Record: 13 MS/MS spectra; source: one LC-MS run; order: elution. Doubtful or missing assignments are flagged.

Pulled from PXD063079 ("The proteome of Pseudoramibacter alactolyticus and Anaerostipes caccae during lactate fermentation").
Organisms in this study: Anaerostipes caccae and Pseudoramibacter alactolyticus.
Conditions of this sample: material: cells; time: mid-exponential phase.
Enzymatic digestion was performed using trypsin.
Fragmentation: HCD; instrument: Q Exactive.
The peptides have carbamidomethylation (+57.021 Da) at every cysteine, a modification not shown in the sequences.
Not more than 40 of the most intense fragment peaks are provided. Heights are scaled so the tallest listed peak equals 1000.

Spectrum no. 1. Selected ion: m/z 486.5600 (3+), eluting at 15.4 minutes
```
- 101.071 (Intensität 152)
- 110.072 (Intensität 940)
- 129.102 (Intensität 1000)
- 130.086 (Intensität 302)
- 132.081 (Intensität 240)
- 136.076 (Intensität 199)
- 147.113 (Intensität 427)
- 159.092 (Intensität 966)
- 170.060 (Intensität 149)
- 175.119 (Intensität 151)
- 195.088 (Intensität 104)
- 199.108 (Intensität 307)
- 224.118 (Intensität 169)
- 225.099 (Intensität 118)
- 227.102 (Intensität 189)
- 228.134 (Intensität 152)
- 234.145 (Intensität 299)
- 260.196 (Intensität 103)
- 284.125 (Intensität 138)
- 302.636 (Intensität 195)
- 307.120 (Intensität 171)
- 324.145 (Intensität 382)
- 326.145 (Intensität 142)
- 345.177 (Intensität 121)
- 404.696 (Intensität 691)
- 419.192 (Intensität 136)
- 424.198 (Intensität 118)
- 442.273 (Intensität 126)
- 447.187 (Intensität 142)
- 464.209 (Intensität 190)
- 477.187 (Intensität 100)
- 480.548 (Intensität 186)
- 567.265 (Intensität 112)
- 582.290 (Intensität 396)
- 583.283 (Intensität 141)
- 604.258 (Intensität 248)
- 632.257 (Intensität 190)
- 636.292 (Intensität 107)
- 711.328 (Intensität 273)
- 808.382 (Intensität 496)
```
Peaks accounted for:
101.071,immonium Q
110.072,immonium H
129.102,y1-H2O
130.086,y1-NH3
136.076,immonium Y
147.113,y1
159.092,immonium W
199.108,internal-PE-CO
225.099,internal-HS
227.102,internal-PE
234.145,y2
284.125,internal-PEG
324.145,b2
326.145,internal-HST
345.177,y3-NH3
404.696,y7++
424.198,y11+++
447.187,internal-PEGY
480.548,parent-NH3+++
567.265,y10++
582.290,y5
711.328,y6
808.382,y7
Sequence: WHSTHPEGYQSK isolated at M+1 - 0.99
Theoretical neutral mass: 1455.6531 Da
Matched intensity: 75%
Residues the ladder does not order: S3-H5, G8-Q10

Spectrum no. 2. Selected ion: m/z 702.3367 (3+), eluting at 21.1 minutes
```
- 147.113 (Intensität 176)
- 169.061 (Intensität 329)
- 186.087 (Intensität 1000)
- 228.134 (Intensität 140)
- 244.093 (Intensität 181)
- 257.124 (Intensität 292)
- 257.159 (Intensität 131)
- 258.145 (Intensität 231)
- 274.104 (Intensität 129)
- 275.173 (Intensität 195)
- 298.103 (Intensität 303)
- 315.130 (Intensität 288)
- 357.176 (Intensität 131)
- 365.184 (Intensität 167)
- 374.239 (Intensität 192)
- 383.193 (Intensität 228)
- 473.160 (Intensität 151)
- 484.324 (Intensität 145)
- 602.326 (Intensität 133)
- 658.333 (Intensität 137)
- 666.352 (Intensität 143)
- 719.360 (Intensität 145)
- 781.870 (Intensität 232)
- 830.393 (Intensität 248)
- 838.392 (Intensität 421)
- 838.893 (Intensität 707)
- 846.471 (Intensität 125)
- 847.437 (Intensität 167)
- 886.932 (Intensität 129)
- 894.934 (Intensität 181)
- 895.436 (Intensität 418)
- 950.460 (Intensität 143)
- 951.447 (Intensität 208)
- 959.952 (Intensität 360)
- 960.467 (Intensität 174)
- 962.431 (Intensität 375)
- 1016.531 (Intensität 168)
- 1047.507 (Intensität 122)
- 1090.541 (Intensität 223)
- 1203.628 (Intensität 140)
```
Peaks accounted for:
147.113,y1
169.061,b2-NH3
186.087,b2
228.134,internal-LN
244.093,internal-NE
257.159,y2-H2O
258.145,y2-NH3
275.173,y2
298.103,b3-NH3
315.130,b3
357.176,internal-NEL
374.239,y3
473.160,internal-NDDQ
602.326,y10++
666.352,y11++
719.360,y6
830.393,y7-NH3
838.392,y14++
838.893,y14++ M+1
894.934,y15++
895.436,y15++ M+1
950.460,y16-H2O++
962.431,y8
1090.541,y9
1203.628,y10
Sequence: ANELNDDQLKDQESEVQK isolated at M+2 - 0.95
Theoretical neutral mass: 2101.9764 Da
Matched intensity: 71%
Residues the ladder does not order: A1-N2, N5-D7, D11-Q12, E13-E15

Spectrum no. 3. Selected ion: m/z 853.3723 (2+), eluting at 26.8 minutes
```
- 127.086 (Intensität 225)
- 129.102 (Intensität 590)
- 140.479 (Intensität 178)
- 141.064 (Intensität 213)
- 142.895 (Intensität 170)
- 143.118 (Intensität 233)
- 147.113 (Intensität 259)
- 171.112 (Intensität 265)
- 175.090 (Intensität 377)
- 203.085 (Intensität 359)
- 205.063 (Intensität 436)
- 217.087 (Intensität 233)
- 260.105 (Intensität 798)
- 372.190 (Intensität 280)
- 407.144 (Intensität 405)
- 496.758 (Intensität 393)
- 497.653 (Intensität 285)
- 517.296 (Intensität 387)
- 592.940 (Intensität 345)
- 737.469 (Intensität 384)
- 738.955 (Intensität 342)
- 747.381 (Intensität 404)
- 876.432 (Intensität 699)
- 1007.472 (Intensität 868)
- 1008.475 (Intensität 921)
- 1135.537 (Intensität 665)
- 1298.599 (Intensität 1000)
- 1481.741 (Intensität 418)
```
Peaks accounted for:
129.102,y1-H2O
147.113,y1
175.090,a2
203.085,b2
205.063,internal-GM(ox)
260.105,b3
407.144,b4
517.296,y4
747.381,y6
876.432,y7
1007.472,y8
1008.475,y8 M+1
1135.537,y9
1298.599,y10
Sequence: MAGM(ox)YQMETEQLEK isolated at M+1 - 0.98
Theoretical neutral mass: 1703.7205 Da
Matched intensity: 67%
Residues the ladder does not order: M1-A2, T9-E10, Q11-E13

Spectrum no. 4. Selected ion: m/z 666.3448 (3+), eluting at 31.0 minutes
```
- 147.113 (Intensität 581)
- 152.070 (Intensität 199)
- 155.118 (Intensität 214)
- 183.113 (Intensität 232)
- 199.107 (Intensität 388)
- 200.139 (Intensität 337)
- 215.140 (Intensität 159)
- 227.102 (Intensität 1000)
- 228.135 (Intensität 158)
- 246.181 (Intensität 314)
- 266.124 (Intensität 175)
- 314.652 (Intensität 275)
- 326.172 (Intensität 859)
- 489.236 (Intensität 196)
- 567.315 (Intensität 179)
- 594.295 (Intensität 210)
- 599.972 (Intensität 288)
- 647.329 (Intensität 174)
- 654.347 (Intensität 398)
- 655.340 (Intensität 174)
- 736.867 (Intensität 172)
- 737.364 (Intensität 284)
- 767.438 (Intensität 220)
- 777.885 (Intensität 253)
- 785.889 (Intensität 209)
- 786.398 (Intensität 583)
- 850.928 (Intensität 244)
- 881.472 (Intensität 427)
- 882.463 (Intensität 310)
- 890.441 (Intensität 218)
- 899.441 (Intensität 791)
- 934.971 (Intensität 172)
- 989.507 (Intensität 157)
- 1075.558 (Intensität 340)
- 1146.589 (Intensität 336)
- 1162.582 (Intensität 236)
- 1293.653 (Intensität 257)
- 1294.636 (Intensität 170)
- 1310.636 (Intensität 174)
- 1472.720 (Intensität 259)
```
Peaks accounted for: nothing assigned
Sequence: unknown

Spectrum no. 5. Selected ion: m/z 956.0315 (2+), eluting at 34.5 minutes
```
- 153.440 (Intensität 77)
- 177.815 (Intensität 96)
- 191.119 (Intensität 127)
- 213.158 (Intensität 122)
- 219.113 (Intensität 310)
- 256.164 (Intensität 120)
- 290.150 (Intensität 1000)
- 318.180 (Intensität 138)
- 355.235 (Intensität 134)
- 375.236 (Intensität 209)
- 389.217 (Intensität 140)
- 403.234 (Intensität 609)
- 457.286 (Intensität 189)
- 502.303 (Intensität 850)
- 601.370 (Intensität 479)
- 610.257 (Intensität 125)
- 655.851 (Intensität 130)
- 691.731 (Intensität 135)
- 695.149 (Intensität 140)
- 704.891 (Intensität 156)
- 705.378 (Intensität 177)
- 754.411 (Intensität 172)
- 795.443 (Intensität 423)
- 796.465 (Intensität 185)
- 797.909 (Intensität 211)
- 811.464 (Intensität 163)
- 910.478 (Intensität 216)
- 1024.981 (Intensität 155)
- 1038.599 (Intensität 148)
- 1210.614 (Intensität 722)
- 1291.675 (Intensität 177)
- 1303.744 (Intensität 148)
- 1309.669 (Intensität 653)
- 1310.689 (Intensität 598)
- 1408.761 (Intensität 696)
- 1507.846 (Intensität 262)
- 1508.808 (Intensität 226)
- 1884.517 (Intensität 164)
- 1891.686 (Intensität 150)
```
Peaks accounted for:
191.119,a2
213.158,internal-LV
219.113,b2
256.164,internal-AAL
290.150,b3
355.235,internal-AALV
375.236,a4
403.234,b4
502.303,b5
601.370,b6
704.891,b14++
754.411,y16++
795.443,y9
910.478,y10
1210.614,y13
1291.675,b13-H2O
1408.761,b14
1507.846,y16
Sequence: FAALVVVGDKN(deam)GHVGAGLGK isolated at M+1 - 0.65; alternatively other - 0.35

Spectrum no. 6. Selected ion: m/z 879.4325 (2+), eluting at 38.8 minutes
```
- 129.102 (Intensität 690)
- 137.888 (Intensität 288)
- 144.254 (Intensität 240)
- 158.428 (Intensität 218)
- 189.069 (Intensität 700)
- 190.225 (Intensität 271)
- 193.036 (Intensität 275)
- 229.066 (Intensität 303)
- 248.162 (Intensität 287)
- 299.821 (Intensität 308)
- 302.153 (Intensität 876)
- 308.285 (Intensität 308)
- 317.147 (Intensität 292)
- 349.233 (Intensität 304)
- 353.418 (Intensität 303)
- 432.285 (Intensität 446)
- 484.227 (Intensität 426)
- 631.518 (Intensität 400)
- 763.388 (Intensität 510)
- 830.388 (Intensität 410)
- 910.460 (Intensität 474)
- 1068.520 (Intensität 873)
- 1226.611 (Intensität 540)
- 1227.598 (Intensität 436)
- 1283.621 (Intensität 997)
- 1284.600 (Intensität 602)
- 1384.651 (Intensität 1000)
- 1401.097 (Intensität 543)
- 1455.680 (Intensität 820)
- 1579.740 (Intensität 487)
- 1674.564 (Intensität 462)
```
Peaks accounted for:
129.102,y1-H2O
189.069,b2
248.162,y2
302.153,b3
317.147,internal-ATGS
432.285,y4
763.388,y7
910.460,y8
1068.520,y10
1226.611,y12
1283.621,y13
1384.651,y14
1455.680,y15
Sequence: MGIATGSASAFSEDLATK isolated at M+1 - 0.99
Theoretical neutral mass: 1755.8349 Da
Matched intensity: 56%
Residues the ladder does not order: M1-G2, S7-A8, S9-A10, S12-D14, L15-A16, T17-K18

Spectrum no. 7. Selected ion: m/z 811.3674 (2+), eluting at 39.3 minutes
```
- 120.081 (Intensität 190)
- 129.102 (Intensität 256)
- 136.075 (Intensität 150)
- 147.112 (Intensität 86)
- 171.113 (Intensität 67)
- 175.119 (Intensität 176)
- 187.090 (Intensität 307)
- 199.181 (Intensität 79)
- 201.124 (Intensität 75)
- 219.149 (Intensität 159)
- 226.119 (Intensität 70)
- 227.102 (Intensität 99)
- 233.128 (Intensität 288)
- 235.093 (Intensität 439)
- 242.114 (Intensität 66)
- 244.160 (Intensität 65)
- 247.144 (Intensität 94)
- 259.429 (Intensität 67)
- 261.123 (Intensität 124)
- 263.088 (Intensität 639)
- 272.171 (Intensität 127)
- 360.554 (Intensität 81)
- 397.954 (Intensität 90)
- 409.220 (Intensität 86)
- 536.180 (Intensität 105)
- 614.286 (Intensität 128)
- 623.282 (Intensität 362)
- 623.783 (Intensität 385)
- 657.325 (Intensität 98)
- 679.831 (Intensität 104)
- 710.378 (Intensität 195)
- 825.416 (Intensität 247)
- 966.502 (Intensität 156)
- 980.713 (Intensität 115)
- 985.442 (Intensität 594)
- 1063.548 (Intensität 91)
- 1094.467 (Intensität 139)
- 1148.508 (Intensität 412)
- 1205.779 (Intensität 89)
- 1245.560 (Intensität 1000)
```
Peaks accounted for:
136.075,immonium Y
175.119,y1
201.124,internal-VT
233.128,internal-PY-CO
235.093,a2
261.123,internal-PY
263.088,b2
536.180,internal-PYCD
614.286,y10-H2O++
623.282,y10++
623.783,y10++ M+1
679.831,y11++
710.378,y6
825.416,y7
985.442,y8
1148.508,y9
1245.560,y10
Sequence: MMLPYCDTAYVTR isolated at M+1 - 0.99
Theoretical neutral mass: 1619.7146 Da
Matched intensity: 67%
Residues the ladder does not order: T8-T12

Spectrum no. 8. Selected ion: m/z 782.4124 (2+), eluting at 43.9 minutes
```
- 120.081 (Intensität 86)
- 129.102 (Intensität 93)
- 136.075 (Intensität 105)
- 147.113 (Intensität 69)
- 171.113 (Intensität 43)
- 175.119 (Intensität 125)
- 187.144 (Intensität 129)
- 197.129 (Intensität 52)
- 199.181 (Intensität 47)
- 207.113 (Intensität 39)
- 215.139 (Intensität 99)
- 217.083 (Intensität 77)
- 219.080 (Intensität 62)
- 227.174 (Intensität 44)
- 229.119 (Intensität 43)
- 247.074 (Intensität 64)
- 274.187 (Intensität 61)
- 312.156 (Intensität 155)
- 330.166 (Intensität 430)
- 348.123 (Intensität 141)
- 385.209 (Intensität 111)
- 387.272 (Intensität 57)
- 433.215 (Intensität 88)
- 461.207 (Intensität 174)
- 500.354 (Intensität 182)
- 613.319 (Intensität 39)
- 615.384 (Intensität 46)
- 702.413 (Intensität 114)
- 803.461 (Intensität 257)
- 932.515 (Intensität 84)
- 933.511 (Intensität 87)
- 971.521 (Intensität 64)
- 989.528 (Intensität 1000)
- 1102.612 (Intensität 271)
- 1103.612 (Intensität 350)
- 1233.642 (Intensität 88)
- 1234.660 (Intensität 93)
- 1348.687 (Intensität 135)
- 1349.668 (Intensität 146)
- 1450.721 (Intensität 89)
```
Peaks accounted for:
171.113,internal-LG
175.119,y1
187.144,a2
197.129,b2-H2O
199.181,internal-II-CO
215.139,b2
217.083,internal-TD
219.080,internal-DM-CO
227.174,internal-II
229.119,internal-DI
247.074,internal-DM
274.187,y2
312.156,b3-H2O
330.166,b3
348.123,internal-TDM
387.272,y3
433.215,a4
461.207,b4
500.354,y4
615.384,y5
702.413,y6
803.461,y7
932.515,y8
933.511,y8 M+1
971.521,y9-H2O
989.528,y9
1102.612,y10
1103.612,y10 M+1
1233.642,y11
1348.687,y12
Sequence: ITDMLGETSDIIVR isolated at M+1 - 0.99
Theoretical neutral mass: 1561.8022 Da
Matched intensity: 84%
Residues the ladder does not order: I1-T2

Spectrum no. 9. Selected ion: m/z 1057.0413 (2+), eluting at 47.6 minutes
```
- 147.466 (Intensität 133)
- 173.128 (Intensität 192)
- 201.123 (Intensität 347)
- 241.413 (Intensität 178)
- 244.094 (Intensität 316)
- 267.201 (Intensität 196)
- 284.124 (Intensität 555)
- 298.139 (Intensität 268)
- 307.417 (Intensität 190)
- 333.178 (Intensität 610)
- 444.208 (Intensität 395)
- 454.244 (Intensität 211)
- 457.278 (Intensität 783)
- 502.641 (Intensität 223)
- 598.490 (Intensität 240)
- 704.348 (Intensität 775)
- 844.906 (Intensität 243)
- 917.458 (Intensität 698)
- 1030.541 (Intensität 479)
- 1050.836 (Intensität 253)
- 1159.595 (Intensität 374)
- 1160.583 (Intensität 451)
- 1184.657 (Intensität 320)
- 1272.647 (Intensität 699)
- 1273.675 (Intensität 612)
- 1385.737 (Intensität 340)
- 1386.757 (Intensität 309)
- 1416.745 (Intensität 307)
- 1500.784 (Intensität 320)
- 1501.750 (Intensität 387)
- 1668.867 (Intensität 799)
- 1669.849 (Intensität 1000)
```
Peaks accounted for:
173.128,a2
201.123,b2
244.094,internal-DQ
284.124,internal-PAD
298.139,b3-H2O
444.208,b4
457.278,y4
704.348,y6
917.458,y8
1030.541,y9
1159.595,y10
1272.647,y11
1385.737,y12
1500.784,y13
1668.867,y15
Sequence: LSDQPADLLEINVSCPNVK isolated at M+1 - 0.99
Theoretical neutral mass: 2111.0569 Da
Matched intensity: 56%
Residues the ladder does not order: L1-S2, D3-Q4, P5-A6, N12-V13, S14-C15, P16-K19

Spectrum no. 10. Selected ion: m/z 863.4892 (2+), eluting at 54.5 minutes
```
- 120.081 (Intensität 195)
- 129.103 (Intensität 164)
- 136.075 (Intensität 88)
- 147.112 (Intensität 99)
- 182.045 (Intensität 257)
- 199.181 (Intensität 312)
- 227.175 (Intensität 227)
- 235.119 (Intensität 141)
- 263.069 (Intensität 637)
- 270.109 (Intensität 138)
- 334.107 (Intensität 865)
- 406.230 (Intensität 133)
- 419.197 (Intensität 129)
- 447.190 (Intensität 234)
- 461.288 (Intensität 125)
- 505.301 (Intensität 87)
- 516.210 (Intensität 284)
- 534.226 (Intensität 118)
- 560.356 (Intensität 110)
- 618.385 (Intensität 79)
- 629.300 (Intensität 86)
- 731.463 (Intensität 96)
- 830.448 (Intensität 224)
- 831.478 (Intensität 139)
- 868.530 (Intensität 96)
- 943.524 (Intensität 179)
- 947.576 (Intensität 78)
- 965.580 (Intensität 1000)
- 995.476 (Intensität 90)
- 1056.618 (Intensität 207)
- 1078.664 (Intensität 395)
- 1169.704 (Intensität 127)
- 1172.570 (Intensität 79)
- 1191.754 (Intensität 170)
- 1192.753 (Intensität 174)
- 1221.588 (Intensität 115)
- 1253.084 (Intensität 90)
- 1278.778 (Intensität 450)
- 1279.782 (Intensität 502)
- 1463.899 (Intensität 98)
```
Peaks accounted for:
129.103,y1-H2O
147.112,y1
199.181,internal-IL-CO
227.175,internal-IL
235.119,internal-PH
263.069,b2
270.109,b3-CH4SO
334.107,b3
406.230,y4
419.197,a4
447.190,b4
461.288,internal-ILPH
505.301,y5
516.210,b5-H2O
534.226,b5
560.356,internal-PHLLV
618.385,y6
629.300,b6-H2O
731.463,y7
868.530,y8
947.576,y9-H2O
965.580,y9
1078.664,y10
1191.754,y11
1192.753,y11 M+1
1278.778,y12
1279.782,y12 M+1
Sequence: DM(ox)ALSILPHLLVTSAK isolated at M+1 - 0.99
Theoretical neutral mass: 1723.9542 Da
Matched intensity: 79%
Residues the ladder does not order: D1-M2, T13-A15

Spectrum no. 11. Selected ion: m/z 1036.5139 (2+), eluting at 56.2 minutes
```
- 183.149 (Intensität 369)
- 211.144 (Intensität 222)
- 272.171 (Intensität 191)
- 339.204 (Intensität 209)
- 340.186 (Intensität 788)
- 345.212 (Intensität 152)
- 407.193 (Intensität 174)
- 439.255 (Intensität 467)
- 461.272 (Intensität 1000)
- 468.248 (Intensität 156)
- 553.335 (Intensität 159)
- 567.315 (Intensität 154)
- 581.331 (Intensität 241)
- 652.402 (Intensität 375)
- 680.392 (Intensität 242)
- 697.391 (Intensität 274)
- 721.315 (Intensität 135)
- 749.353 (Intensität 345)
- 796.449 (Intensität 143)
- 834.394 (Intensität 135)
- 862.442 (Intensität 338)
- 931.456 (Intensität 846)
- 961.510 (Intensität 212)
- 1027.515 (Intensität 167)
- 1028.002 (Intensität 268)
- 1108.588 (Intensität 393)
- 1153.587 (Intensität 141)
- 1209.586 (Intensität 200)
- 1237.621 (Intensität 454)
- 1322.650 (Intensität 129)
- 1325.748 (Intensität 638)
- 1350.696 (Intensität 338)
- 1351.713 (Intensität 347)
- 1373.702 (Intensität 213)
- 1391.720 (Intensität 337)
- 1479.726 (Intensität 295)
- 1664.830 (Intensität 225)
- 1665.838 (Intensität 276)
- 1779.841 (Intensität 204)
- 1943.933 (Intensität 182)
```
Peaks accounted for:
272.171,y2
407.193,b3
721.315,b6
749.353,y6
834.394,b7
862.442,y7
961.510,y8
1027.515,parent-NH3++
1108.588,y9
1209.586,b10
1237.621,y10
1322.650,b11
1350.696,y11
1479.726,y12
1664.830,y14
1665.838,y14 M+1
1779.841,y15
Sequence: KYDGQEIEFVISEFNPR isolated at M+1 - 0.99
Theoretical neutral mass: 2070.0058 Da
Matched intensity: 35%
Residues the ladder does not order: K1-Y2, G4-Q5, S12-N15, P16-R17

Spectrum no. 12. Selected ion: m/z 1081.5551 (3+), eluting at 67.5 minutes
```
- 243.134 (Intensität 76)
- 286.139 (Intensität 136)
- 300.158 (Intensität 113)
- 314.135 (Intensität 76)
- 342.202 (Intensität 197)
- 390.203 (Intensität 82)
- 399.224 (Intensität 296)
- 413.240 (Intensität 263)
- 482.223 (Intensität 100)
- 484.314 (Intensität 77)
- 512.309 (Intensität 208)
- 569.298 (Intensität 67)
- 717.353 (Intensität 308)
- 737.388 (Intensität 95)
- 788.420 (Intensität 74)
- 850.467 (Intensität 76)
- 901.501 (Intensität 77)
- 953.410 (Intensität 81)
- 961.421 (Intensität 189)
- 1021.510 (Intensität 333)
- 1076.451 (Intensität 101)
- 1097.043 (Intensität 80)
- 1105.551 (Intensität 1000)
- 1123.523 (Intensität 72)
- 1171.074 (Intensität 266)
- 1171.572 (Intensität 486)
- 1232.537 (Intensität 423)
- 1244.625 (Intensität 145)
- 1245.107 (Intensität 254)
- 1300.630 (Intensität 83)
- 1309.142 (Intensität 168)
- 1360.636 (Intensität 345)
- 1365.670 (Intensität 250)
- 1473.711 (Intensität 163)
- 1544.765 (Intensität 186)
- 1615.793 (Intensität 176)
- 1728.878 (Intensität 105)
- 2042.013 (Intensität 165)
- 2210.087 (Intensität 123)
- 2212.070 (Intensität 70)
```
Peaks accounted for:
243.134,internal-LE
286.139,internal-DAV
300.158,internal-LDA
314.135,internal-PTD
342.202,b3
390.203,internal-LEF
399.224,internal-LDAV
413.240,b4
482.223,internal-PAPTD
484.314,a5
512.309,b5
569.298,internal-PTDIAA
717.353,y6
901.501,b8
961.421,y8
1021.510,y19++
1076.451,y9
1097.043,y21-NH3++
1105.551,y21++
1171.074,y22++
1171.572,y22++ M+1
1232.537,y11
1360.636,y12
1365.670,y25++
1473.711,y13
1544.765,y14
1615.793,y15
1728.878,y16
2042.013,y19
2210.087,y21
Sequence: LLDAVLEFMPAPTDIAAIKGVDEDGNEIER isolated at M+1 - 0.99
Theoretical neutral mass: 3240.6224 Da
Matched intensity: 85%
Residues the ladder does not order: L1-D3, L6-F8, P10-A11, P12-D14, G20-V21, E23-D24, G25-R30

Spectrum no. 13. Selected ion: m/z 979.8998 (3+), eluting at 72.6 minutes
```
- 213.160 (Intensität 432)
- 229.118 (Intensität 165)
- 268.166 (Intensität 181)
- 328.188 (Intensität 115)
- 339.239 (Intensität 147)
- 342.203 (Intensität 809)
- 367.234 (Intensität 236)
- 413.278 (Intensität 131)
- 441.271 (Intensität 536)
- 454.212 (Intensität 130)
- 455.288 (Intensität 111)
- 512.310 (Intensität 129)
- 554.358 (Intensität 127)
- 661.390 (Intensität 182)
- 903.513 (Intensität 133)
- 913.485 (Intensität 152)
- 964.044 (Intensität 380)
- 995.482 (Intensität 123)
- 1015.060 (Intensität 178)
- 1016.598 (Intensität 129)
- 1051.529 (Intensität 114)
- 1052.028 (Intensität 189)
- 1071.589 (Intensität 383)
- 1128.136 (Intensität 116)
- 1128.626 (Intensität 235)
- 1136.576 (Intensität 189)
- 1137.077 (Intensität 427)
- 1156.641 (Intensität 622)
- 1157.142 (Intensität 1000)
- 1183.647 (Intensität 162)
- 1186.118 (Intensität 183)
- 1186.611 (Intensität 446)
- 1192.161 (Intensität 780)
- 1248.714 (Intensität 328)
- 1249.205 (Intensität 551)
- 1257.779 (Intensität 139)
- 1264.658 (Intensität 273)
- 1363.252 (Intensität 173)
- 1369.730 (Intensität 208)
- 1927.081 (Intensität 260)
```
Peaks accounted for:
213.160,b2
229.118,internal-VE
328.188,internal-VEV
342.203,b3
413.278,a4
441.271,b4
554.358,b5
661.390,y6
903.513,y8
964.044,y17++
1016.598,y9
1071.589,y19++
1128.136,y20++
1156.641,y21++
1157.142,y21++ M+1
1183.647,y22-NH3++
1192.161,y22++
1257.779,y11
1927.081,y17
Sequence: LVEVIAGINTPQETVDKIIEISKEIGK isolated at M+1 - 0.90
Theoretical neutral mass: 2935.6482 Da
Matched intensity: 58%
Residues the ladder does not order: L1-V2, N9-T10, P11-D16, K17-I18, E20-I21, S22-K27